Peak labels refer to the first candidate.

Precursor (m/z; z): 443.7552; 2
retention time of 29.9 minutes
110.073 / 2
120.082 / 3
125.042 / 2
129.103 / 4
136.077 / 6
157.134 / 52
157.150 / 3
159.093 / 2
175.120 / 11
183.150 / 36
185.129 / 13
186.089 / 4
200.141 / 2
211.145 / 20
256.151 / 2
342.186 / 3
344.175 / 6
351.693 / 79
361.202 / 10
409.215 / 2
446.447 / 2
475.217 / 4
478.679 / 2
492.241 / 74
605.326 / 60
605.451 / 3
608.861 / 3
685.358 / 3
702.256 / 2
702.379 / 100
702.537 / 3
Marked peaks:
175.120: y1 +R
361.202: y2 +W
492.241: y3 +M
605.326: y4 +L
702.379: y5 +P
351.693: y5++
185.129: b2 +AL
344.175: y2-NH3
475.217: y3-NH3
685.358: y5-NH3
157.134: a2
183.150: internal LP-CO
211.145: internal LP
342.186: internal PLM
159.093: immonium W
Peptide: ALPLMWR 99%
PTMs: none
Chemical formula: C42H67N11O8S
Monoisotopic mass: 885.4895 Da
Mass error: +7.2 ppm
Share of listed intensity explained: 91%
Backbone bonds with an ion: 5 of 6
Protein match: glycerol-3-phosphate dehydrogenase (DEACI_1301, A0A8S0W2E3)
Neutral mass: 885.496 Da
Stretches of unproven order: A1-L2

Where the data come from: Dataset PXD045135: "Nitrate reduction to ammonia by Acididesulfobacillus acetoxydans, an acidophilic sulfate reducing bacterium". Material from Acididesulfobacillus acetoxydans was analysed. The sample: strain: DSM 29876; material: cells; medium: anoxic basal medium with glycerol and yeast extract; time: mid-exponential phase; treatment: nitrate as electron acceptor (20 mM nitrate). Proteins were digested with trypsin. MS2 spectra: HCD, acquired on Orbitrap Exploris 480.